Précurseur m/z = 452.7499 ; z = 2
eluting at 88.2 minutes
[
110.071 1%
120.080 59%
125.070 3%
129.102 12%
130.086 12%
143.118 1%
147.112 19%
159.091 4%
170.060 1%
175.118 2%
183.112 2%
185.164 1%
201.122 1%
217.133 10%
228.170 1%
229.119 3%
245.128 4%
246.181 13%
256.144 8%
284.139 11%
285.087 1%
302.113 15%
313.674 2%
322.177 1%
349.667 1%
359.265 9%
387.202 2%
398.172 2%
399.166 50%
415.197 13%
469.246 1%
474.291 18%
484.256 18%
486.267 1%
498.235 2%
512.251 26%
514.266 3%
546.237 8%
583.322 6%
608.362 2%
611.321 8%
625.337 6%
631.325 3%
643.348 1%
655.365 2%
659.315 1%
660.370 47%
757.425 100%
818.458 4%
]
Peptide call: FPWDIVK, 0.99
Mods: none; Theoretical neutral mass: 903.4854 Da; Precursor error: -0.2 ppm; Matched intensity: 88%; Cleavages seen: 6 of 6; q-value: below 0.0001; Residues whose order the peaks leave open: none
Matched peaks:
y1	147.11
y2	246.18
y3	359.27
y4	474.29
y5	660.37
y6	757.43
b2	245.13
b4	546.24
b5	659.32
y1-H2O	129.10
y1-NH3	130.09
y2-H2O	228.17
y5-NH3	643.35
y5-NH3^2+	322.18
a2	217.13
a5	631.33
internal DI-CO	201.12
internal DI	229.12
internal PW-CO	256.14
internal PW	284.14
internal WD	302.11
internal PWD	399.17
internal WDI	415.20
internal PWDI	512.25
internal WDIV	514.27
internal PWDIV	611.32
F immonium	120.08
W immonium	159.09

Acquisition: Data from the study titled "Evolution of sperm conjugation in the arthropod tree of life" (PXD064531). Recorded for this sample: organism: Cuerna striata; material: spermatostyles (pooled from several males); extract: SDS-PAGE gel slice, in-gel tryptic digest; fraction: gel slice 4. The protease used was trypsin. Analysis was carried out on Orbitrap Fusion Lumos.